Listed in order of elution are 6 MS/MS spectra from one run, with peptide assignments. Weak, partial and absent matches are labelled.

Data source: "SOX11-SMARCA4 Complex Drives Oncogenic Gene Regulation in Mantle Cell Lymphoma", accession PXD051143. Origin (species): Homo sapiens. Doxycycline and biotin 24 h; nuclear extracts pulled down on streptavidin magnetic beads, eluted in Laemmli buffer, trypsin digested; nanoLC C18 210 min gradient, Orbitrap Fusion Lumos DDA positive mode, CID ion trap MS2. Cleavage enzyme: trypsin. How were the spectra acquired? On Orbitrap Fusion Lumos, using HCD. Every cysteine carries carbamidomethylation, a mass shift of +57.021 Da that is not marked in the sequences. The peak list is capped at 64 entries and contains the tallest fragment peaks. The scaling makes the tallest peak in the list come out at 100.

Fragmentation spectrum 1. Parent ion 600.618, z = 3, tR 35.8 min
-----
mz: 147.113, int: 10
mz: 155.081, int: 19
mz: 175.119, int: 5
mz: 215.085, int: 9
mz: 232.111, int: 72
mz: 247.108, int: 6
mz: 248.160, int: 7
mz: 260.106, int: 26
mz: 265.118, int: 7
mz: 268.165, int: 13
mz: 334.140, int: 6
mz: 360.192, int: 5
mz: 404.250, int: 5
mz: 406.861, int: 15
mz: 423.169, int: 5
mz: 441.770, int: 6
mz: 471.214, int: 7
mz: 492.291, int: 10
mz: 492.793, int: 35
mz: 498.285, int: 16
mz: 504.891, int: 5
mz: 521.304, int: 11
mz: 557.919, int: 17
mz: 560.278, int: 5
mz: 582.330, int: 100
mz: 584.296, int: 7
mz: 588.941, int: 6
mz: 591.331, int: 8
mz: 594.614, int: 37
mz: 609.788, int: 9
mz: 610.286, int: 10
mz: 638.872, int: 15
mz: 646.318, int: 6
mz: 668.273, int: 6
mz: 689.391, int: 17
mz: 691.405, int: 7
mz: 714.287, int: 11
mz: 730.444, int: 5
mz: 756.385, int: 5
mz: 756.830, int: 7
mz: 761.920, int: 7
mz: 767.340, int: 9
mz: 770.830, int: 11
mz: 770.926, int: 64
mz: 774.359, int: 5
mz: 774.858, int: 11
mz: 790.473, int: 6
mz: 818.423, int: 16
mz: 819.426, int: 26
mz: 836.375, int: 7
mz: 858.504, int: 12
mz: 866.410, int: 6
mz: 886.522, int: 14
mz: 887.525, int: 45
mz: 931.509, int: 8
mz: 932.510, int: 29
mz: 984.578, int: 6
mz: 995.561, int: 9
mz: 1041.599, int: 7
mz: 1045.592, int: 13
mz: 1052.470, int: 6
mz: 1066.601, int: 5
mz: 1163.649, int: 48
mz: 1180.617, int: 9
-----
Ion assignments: 147.113 is y1 +K, 471.214 is b4, 584.296 is b5 +I, 714.287 is b12²⁺, 770.830 is b13²⁺ +I, 594.614 is precursor-H2O³⁺
Peptide: RGPCIIYNEDNGIIK with a calcium ion in place of two protons (+37.947 Da); the site is not settled [25%]

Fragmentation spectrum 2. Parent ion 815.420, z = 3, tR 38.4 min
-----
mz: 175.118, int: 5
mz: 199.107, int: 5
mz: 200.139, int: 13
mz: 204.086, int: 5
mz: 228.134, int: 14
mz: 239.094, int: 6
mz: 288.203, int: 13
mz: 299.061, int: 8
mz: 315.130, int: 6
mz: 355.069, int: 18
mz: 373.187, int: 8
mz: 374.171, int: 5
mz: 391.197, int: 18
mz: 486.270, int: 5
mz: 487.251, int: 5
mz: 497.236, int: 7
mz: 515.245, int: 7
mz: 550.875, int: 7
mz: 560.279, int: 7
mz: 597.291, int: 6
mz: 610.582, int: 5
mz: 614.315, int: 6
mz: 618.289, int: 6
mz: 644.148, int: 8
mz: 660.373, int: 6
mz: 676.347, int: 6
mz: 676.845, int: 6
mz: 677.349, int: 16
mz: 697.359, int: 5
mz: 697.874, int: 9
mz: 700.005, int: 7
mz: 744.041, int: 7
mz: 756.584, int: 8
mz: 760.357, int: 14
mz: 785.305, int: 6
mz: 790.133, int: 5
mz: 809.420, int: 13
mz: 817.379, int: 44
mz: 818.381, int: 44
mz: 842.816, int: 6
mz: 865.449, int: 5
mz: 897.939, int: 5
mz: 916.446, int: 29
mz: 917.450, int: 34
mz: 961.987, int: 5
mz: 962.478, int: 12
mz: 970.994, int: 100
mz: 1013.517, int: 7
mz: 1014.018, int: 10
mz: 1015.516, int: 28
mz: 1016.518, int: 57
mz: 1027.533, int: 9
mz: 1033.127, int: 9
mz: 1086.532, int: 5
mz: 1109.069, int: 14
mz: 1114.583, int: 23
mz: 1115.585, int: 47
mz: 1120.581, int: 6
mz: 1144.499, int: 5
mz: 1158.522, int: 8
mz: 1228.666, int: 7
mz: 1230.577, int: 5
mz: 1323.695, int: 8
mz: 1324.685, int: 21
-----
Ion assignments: 660.373 is y6, 614.315 is y11²⁺, 1324.685 is y12 +P, 865.449 is y15²⁺ +YNK, 970.994 is y17²⁺ +PN, 1027.533 is y18²⁺ +I, 1109.069 is y19²⁺ +Y, 228.134 is b2 +QV, 391.197 is b3 +Y, 1120.581 is b9, 961.987 is y17-H2O²⁺, 962.478 is y17-NH3²⁺, 373.187 is b3-H2O, 374.171 is b3-NH3, 486.270 is b4-H2O, 487.251 is b4-NH3, 697.359 is b6-H2O, 200.139 is a2, 809.420 is precursor-H2O³⁺
Peptide: QVYIPNYNKPNPN(+0.98)QISVNNVK [35%]; else QVYIPNYNKPN(+0.98)PNQISVNNVK [25%]; else QVYIPNYNKPNPNQ(+0.98)ISVNNVK [25%]
Too few site-determining ions to place the modification firmly.

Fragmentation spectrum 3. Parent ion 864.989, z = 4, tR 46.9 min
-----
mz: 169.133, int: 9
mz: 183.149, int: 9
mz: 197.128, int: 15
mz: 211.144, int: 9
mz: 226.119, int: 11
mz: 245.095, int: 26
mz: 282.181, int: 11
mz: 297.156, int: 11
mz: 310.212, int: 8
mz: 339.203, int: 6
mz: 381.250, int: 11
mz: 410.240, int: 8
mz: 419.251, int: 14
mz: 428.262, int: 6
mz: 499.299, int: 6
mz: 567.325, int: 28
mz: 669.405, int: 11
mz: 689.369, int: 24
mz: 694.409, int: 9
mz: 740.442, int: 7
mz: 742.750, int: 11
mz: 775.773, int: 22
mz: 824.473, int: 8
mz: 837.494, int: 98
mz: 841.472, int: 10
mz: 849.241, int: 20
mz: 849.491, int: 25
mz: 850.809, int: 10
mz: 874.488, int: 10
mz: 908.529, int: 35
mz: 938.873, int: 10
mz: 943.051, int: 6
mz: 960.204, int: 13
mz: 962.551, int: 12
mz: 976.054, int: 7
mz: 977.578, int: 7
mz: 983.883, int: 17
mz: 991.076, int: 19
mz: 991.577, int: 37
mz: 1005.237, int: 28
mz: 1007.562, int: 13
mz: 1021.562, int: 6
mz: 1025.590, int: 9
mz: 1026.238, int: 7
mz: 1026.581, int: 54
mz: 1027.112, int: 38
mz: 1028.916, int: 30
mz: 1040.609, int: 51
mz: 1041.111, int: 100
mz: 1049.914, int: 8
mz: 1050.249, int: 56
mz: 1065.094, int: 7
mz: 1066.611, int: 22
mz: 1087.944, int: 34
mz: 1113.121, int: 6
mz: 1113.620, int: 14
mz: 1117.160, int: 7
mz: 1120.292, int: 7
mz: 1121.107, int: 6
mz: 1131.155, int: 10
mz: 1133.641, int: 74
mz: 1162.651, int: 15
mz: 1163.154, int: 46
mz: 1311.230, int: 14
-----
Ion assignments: no ion series assigned
Peptide: unidentified

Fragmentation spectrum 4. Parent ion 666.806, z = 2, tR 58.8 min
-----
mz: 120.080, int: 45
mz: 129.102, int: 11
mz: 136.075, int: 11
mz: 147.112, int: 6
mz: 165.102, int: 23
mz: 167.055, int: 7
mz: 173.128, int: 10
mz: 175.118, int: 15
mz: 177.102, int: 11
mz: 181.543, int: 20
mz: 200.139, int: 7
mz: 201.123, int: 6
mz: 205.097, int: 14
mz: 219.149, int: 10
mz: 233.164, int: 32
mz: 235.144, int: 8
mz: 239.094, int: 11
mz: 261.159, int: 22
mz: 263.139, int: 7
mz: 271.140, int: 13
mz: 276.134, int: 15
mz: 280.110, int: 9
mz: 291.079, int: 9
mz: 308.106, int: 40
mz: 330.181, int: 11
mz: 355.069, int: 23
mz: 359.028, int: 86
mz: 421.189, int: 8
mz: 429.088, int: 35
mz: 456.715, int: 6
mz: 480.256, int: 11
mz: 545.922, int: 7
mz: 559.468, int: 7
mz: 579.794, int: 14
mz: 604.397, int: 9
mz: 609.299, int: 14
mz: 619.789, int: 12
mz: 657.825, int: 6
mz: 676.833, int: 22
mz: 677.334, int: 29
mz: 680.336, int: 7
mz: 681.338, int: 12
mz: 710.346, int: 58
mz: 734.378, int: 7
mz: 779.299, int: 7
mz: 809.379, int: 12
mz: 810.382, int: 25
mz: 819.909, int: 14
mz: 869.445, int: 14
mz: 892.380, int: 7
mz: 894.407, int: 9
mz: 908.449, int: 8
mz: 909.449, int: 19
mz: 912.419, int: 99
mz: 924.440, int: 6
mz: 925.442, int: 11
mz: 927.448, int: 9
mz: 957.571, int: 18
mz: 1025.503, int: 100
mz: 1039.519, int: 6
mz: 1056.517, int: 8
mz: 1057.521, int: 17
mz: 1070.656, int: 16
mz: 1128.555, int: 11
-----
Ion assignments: 175.118 is y1 +R, 480.256 is y4 +SAF, 609.299 is y5 +E, 710.346 is y6 +T, 912.419 is y7 +W(+15.99), 456.715 is y7²⁺, 1025.503 is y8 +I, 308.106 is b2 +FC, 421.189 is b3 +I, 894.407 is y7-H2O, 280.110 is a2, 120.080 is F immonium
Peptide: FCIW(+15.99)TESAFR [90%]
Calculated monoisotopic mass: 1331.5969 Da; Matched intensity: 36%; Bonds covered: 6 of 9

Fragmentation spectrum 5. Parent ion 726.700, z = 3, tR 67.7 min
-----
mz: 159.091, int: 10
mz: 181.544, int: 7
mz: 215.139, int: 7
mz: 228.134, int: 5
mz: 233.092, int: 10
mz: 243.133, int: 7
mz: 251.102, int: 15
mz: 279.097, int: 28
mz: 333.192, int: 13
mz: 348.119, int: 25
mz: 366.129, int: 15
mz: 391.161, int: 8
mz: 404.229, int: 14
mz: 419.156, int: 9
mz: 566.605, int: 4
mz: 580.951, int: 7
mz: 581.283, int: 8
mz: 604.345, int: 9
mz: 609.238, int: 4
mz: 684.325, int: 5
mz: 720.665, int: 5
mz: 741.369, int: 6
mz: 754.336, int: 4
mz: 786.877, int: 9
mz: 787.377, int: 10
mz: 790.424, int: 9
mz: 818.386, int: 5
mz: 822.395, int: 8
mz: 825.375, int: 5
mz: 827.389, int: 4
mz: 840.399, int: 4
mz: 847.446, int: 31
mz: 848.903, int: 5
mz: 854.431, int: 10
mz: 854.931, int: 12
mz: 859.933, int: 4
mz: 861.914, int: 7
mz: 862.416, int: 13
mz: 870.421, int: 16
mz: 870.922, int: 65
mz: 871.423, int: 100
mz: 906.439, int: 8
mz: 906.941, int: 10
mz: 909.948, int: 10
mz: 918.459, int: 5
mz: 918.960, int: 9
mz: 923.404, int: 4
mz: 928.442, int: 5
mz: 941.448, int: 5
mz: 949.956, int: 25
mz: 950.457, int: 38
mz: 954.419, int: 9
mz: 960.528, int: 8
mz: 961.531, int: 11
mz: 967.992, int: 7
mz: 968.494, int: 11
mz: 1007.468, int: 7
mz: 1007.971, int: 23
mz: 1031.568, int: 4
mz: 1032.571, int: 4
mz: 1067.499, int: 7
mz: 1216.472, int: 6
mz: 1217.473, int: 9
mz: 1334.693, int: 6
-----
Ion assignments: 754.336 is y6, 825.375 is y7 +A, 954.419 is y8 +E, 1067.499 is y9 +I, 684.325 is y12²⁺ +DGK, 854.931 is y15²⁺ +N(+0.98)LL, 918.960 is y16²⁺ +Q, 968.494 is y17²⁺ +V, 243.133 is b2 +EL, 909.948 is y16-H2O²⁺, 949.956 is b17-H2O²⁺, 950.457 is b17-NH3²⁺, 215.139 is a2
Peptide: ELVQN(+0.98)LLDGKIEAEDFTSR [60%]; else ELVQ(+0.98)NLLDGKIEAEDFTSR [20%]
Too few site-determining ions to place the modification firmly.

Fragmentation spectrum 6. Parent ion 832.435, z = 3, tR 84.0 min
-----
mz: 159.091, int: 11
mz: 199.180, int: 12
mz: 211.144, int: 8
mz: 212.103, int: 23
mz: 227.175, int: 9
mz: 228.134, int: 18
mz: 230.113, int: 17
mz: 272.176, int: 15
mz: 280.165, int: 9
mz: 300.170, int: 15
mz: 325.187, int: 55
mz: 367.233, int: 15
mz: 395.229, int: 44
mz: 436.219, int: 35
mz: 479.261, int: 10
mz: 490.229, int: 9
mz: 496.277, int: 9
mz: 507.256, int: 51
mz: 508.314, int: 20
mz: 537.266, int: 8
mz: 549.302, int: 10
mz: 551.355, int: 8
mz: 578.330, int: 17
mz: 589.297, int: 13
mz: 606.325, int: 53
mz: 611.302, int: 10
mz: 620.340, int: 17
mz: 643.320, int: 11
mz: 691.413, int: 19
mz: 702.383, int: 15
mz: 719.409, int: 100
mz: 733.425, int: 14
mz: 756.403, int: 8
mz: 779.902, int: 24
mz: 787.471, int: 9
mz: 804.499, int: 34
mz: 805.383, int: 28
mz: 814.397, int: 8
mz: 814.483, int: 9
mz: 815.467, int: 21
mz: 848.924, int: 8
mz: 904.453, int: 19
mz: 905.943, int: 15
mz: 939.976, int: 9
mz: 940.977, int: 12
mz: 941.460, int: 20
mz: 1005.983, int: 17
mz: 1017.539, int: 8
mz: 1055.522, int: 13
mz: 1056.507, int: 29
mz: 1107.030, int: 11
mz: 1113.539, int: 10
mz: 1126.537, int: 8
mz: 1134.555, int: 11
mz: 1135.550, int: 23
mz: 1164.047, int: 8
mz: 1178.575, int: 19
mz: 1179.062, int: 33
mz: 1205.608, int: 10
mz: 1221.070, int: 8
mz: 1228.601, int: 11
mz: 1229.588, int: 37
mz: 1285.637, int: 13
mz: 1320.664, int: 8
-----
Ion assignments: 159.091 is W immonium
Peptide: VPHATGALNELLQLWMGCRATR picked at isotope +1 [25%]; else APALGGSFAGLQPMGLLWALEPEK(+42.01) [10%]